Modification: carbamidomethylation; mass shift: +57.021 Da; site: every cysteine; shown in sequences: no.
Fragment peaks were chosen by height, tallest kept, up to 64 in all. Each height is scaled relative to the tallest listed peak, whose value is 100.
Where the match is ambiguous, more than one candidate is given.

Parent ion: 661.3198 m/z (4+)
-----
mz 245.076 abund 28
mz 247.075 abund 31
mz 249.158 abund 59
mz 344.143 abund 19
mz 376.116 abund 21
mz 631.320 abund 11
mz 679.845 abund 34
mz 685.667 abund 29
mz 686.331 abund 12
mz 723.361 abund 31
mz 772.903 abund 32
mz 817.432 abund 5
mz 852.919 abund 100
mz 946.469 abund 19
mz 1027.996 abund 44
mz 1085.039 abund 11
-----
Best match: MDEVIYEEFKGTGNMELPLDRR [90%]
Modifications: none | Monoisotopic mass: 2641.2516 Da | Backbone bonds with an ion: 7 of 21 | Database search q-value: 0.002 | Species: Pseudomonas putida | Observed mass: 2641.250 Da | Stretches of unproven order: M1-D2, F9-K10, G11-R22
Peak assignments:
-----
mz 245.076 abund 28 [int(DE)]
mz 247.075 abund 31 [b2+]
mz 249.158 abund 59 [n/a]
mz 344.143 abund 19 [int(DEV)]
mz 376.116 abund 21 [b3+]
mz 631.320 abund 11 [y16+++]
mz 679.845 abund 34 [y12++]
mz 685.667 abund 29 [y17+++]
mz 686.331 abund 12 [n/a]
mz 723.361 abund 31 [y18+++]
mz 772.903 abund 32 [n/a]
mz 817.432 abund 5 [y14++]
mz 852.919 abund 100 [n/a]
mz 946.469 abund 19 [y16++]
mz 1027.996 abund 44 [y17++]
mz 1085.039 abund 11 [n/a]
-----

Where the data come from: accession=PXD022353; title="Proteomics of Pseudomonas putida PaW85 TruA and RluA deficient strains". Sample source (organism): Pseudomonas putida KT2440. Sample conditions: strain: PaW85 (KT2440 isogenic); material: whole cells; genotype: truA deletion; medium: M9 glucose + casamino acids; time: mid-log phase. The digestion used trypsin. The mass spectrometer was LTQ Orbitrap XL.